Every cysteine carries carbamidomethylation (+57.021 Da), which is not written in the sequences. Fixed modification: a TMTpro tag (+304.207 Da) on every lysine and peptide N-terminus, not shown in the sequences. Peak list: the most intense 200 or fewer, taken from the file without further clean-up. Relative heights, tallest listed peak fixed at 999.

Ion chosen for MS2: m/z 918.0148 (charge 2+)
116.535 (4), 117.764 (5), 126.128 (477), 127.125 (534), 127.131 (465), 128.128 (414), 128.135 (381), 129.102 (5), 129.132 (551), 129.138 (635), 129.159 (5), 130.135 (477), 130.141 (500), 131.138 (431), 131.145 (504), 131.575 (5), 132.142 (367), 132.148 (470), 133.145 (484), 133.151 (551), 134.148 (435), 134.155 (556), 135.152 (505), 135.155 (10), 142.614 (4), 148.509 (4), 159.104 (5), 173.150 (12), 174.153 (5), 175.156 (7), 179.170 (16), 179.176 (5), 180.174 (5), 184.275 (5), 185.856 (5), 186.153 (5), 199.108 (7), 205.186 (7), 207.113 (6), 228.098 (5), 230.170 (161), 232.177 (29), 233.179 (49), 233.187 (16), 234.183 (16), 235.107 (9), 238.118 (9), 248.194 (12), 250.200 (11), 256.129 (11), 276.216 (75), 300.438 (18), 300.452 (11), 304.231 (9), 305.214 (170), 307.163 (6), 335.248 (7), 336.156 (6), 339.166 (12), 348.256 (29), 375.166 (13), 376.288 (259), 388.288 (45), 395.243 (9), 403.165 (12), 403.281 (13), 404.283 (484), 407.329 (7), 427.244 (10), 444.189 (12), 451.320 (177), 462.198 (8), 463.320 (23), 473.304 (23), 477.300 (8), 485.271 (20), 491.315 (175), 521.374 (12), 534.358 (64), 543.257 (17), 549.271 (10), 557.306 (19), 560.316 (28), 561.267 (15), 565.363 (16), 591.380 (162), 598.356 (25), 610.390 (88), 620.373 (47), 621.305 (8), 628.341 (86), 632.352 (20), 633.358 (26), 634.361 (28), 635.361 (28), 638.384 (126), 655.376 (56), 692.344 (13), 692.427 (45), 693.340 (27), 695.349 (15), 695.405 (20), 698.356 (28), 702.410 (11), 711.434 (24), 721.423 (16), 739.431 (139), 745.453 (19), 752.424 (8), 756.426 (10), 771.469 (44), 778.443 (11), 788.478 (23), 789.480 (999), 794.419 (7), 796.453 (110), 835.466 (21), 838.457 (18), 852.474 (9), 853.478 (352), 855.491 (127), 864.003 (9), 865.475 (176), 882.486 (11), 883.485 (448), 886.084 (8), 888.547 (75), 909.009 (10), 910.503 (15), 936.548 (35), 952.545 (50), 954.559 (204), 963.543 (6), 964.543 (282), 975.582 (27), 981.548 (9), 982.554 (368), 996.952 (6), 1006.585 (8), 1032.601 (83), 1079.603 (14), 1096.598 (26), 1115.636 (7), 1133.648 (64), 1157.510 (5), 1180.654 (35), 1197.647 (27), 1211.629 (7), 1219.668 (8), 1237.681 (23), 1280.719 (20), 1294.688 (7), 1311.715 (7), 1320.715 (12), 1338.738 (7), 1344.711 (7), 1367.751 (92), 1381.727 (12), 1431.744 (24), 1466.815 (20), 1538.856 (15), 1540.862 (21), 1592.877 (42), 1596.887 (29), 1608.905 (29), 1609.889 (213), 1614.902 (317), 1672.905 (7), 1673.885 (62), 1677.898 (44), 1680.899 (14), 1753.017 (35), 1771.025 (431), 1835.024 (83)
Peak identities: 126.128 [tag reporter], 127.125 [tag reporter], 127.131 [tag reporter], 128.128 [tag reporter], 128.135 [tag reporter], 129.132 [tag reporter], 129.138 [tag reporter], 130.135 [tag reporter], 130.141 [tag reporter], 131.138 [tag reporter], 131.145 [tag reporter], 132.142 [tag reporter], 132.148 [tag reporter], 133.145 [tag reporter], 133.151 [tag reporter], 134.148 [tag reporter], 134.155 [tag reporter], 135.152 [tag reporter], 135.155 [tag reporter], 199.108 [int(PT)], 207.113 [int(SF-CO)], 235.107 [int(SF)], 238.118 [int(PTG-H2O)], 256.129 [int(PTG)], 305.214 [tag ion], 336.156 [int(SFT)], 376.288 [a1], 403.165 [int(PTGM[Oxidation])], 404.283 [b1], 451.320 [y1], 463.320 [a2], 473.304 [b2-H2O], 491.315 [b2], 534.358 [y2-CH4SO], 591.380 [y3-CH4SO], 598.356 [y2], 610.390 [a3], 620.373 [b3-H2O], 638.384 [b3], 655.376 [y3], 692.427 [y4-CH4SO], 711.434 [a4], 721.423 [b4-H2O], 739.431 [b4], 756.426 [y4], 778.443 [b5-H2O], 789.480 [y5-CH4SO], 796.453 [b5], 835.466 [y5-H2O], 853.478 [y5], 855.491 [a6], 865.475 [b6-H2O], 883.485 [b6], 888.547 [y6-CH4SO], 909.009 [precursor-H2O(2+)], 952.545 [y6], 954.559 [a7], 964.543 [b7-H2O], 975.582 [y7-CH4SO], 982.554 [b7], 1032.601 [y8-CH4SO], 1079.603 [b8], 1096.598 [y8], 1133.648 [y9-CH4SO], 1180.654 [b9], 1197.647 [y9], 1219.668 [b10-H2O], 1237.681 [b10], 1280.719 [y10-CH4SO], 1320.715 [b11-CH4SO], 1344.711 [y10], 1367.751 [y11-CH4SO], 1431.744 [y11], 1835.024 [precursor]
Assignment: VSFTGSVPTGM[Oxidation]K
ID confidence: very high
Mods: oxidation on M11
Calculated mass: 1834.0156 Da
Explained intensity: 84%
Cleavages seen: 11 of 11
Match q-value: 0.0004
From protein: 4-trimethylaminobutyraldehyde dehydrogenase (ALDH9A1, P49189)
Position in protein: 228-239
Protein's organism: Homo sapiens
Residues whose order the peaks leave open: none

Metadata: This one is from Homo sapiens. Digest: trypsin. For these measurements the instrument was Q Exactive HF-X. Fragment peaks have been charge-reduced to 1+ wherever their charge could be determined.